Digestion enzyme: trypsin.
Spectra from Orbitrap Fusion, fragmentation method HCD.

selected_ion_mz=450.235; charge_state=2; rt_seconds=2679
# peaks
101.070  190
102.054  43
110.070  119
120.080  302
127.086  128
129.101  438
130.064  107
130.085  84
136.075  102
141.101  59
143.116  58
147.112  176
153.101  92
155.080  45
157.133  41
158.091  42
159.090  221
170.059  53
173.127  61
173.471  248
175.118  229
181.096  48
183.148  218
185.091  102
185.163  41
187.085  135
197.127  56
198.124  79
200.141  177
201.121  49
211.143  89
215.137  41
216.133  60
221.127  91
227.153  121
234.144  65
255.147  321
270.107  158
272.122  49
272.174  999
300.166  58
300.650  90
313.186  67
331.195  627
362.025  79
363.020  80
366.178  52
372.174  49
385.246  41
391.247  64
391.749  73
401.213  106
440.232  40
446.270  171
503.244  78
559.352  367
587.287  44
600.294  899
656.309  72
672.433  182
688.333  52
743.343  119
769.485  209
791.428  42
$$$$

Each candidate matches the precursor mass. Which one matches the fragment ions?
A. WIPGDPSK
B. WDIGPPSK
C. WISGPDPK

The answer is A, WIPGDPSK. Matching b and y ions: 7 for A, 3 for B and 5 for C.

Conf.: 98%
Peaks accounted for: [(272.174, "a2"), (600.294, "y6"), (331.195, "y3"), (129.101, "y1-H2O"), (159.090, "Imm-W"), (147.112, "y1"), (270.107, "internal PGD"), (300.650, "y6^2+"), (130.085, "y1-NH3"), (503.244, "y5"), (313.186, "y3-H2O"), (234.144, "y2"), (216.133, "y2-H2O"), (300.166, "b2")]